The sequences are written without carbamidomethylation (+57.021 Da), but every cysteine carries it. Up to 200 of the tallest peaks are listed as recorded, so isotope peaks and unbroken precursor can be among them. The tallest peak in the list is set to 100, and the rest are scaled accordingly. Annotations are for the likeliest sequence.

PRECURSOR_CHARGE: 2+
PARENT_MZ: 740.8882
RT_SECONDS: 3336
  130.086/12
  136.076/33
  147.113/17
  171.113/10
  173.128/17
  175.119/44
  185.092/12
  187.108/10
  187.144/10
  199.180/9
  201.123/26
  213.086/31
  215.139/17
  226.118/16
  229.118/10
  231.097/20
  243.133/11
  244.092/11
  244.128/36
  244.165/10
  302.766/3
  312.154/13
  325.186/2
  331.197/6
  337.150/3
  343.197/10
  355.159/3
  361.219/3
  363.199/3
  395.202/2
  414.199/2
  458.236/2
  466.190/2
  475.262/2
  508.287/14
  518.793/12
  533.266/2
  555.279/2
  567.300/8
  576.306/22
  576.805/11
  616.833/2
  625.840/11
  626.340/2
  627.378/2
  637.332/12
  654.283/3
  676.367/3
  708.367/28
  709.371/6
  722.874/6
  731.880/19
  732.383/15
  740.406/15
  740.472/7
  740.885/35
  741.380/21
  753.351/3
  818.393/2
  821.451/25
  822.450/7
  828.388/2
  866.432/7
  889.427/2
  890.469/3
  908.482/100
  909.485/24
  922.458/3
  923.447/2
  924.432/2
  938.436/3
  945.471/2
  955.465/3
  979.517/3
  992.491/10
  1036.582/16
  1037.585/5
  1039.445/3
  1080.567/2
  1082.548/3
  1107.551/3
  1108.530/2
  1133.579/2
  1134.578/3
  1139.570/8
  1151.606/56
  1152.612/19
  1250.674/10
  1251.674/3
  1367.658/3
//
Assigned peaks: 173.13 [int TV-CO], 175.12 [y(1)], 187.11 [int VS], 201.12 [int TV], 213.09 [b(2)-H2O], 231.10 [b(2)], 244.13 [int N[+0.9840]K], 312.15 [b(3)-H2O], 343.20 [int VN[+0.9840]K], 361.22 [y(3)], 508.29 [y(4)], 518.79 [y(9)++], 555.28 [b(5)-H2O], 567.30 [y(10)-H2O++], 576.31 [y(10)++], 576.81 [y(10)++ isotope], 616.83 [y(11)-H2O++], 625.84 [y(11)++], 626.34 [y(11)++ isotope], 637.33 [y(5)], 676.37 [y(12)++], 708.37 [y(6)], 709.37 [y(6) isotope], 731.88 [prec-H2O++], 732.38 [prec-H2O++ isotope], 740.89 [prec++], 821.45 [y(7)], 822.45 [y(7) isotope], 890.47 [y(8)-H2O], 908.48 [y(8)], 909.49 [y(8) isotope], 955.47 [b(9)-H2O], 1036.58 [y(9)], 1037.59 [y(9) isotope], 1134.58 [y(10)-NH3], 1151.61 [y(10)], 1152.61 [y(10) isotope], 1250.67 [y(11)], 1251.67 [y(11) isotope]
Proposed peptide: ETVN[+0.9840]KSLAEFVSR
Certainty: 99%
Formula: C64H105N17O23 | Explained intensity: 67% | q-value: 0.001 | Precursor neutral mass: 1479.762 Da

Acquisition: Ancient dental calculus from individuals at archaeological sites in the Eastern Eurasian steppe was analysed by shotgun proteomics to detect dietary milk proteins. The aim was to date the onset of ruminant and horse dairying across about 5000 years. Experimental condition: organism: Homo sapiens (ancient); material: dental calculus; extract: demineralized, SP3 protein extraction. Proteins were subjected to digestion with trypsin. The peptides were measured on Q Exactive.